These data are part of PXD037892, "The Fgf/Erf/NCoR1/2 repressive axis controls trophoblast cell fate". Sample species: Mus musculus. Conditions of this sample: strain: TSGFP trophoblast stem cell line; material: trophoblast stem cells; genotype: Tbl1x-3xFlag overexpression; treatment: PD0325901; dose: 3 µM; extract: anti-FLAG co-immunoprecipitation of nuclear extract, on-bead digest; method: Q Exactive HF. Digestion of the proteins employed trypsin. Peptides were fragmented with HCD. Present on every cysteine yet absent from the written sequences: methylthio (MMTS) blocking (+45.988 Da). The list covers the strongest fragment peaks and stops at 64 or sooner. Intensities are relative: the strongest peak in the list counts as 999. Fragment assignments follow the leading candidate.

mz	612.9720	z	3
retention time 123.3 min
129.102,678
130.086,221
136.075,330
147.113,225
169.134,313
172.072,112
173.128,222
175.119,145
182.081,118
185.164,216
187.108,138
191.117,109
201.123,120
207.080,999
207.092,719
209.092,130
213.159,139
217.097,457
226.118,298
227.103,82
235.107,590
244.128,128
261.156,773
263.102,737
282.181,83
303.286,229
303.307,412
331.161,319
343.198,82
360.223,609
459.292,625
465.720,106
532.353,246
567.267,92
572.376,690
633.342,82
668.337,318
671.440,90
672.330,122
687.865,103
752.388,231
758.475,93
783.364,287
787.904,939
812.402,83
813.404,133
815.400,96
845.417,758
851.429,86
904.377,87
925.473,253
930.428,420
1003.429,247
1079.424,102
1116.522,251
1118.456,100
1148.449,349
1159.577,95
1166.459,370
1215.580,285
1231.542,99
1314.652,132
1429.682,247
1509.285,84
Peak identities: 147.113 y1; 261.156 y2; 360.223 y3; 459.292 y4; 572.376 y5; 671.440 y6; 758.475 y7; 687.865 y12^2; 752.388 y13^2; 787.904 y14^2; 845.417 y15^2; 263.102 b2; 815.400 b7; 930.428 b8; 465.720 b8^2; 1079.424 b9; 1166.459 b10; 129.102 y1-H2O; 130.086 y1-NH3; 244.128 y2-NH3; 343.198 y3-NH3; 1148.449 b10-H2O; 235.107 a2; 185.164 int. VI-CO; 187.108 int. SV; 213.159 int. VI
Ranking:
  FDAERPVDCSVIVVNK (0.99)
PTMs: only the fixed ones; Molecular formula: C79H129N21O25S2; Mass error: +1.7 ppm; Intensity explained: 53%; Species: Mus musculus; Measured neutral mass: 1835.894 Da; Order not shown by the fragments: R5-V7